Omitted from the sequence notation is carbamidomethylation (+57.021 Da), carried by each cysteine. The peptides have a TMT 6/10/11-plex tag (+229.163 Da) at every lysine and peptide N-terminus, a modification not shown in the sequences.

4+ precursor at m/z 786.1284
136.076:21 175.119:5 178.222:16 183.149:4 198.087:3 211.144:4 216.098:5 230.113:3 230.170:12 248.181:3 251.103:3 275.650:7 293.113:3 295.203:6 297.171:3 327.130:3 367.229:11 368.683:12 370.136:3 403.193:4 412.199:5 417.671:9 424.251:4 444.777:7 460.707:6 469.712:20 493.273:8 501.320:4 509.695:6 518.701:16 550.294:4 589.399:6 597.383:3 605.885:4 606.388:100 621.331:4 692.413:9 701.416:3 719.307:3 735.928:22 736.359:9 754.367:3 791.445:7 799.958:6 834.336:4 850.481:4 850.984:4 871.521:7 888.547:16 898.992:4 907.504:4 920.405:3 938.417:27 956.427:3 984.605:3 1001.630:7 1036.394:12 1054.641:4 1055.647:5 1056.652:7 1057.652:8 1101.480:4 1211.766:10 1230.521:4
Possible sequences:
* HGS(ph)GADSDYENTQSGDPLLGLEGKR (99%)
Error: +0.9 ppm
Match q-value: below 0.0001
Protein match: ARF GTPase-activating protein GIT1 (Git1, Q68FF6)
Protein positions: 599-623
Observed mass: 3140.484 Da
Fragment annotation:
| m/z | ion |
|---|---|
| 175.12 | y1 |
| 589.40 | y3 |
| 295.20 | y3++ |
| 888.55 | y6 |
| 444.78 | y6++ |
| 1001.63 | y7 |
| 501.32 | y7++ |
| 1211.77 | y9 |
| 606.39 | y9++ |
| 692.41 | y11++ |
| 735.93 | y12++ |
| 799.96 | y13++ |
| 850.48 | y14++ |
| 907.50 | y15++ |
| 367.23 | b1 |
| 424.25 | b2 |
| 719.31 | b5 |
| 834.34 | b6 |
| 417.67 | b6++ |
| 1036.39 | b8 |
| 518.70 | b8++ |
| 701.42 | y4-NH3 |
| 871.52 | y6-NH3 |
| 984.61 | y7-NH3 |
| 597.38 | y9-H2O++ |
| 791.45 | y13-NH3++ |
| 898.99 | y15-NH3++ |
| 493.27 | b3-H3PO4 |
| 550.29 | b4-H3PO4 |
| 275.65 | b4-H3PO4++ |
| 621.33 | b5-H3PO4 |
| 736.36 | b6-H3PO4 |
| 368.68 | b6-H3PO4++ |
| 412.20 | b7-H3PO4++ |
| 938.42 | b8-H3PO4 |
| 469.71 | b8-H3PO4++ |
| 509.70 | b8-H2O++ |
| 1101.48 | b9-H3PO4 |
| 1230.52 | b10-H3PO4 |
| 183.15 | internal-PL-CO |
| 198.09 | internal-NT-H2O |
| 211.14 | internal-PL |
| 216.10 | internal-NT |
| 230.11 | internal-TQ |
| 293.11 | internal-YE |
| 136.08 | immonium Y |
| 230.17 | whole tag |
| 850.98 | y14++ isotope |

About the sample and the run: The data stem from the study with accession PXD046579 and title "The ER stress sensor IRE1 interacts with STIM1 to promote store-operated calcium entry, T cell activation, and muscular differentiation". Sample species: Mus musculus. Conditions of this sample: strain: mouse embryonic fibroblasts; material: cells; medium: 25 mM glucose medium; extract: Fe-NTA phosphopeptide enrichment; mixed genotypes: IRE1 knockout and IRE1 knockout with IRE1-HA re-expression. Enzyme used for proteolysis: trypsin. Run on Orbitrap Fusion Lumos, fragmented with HCD.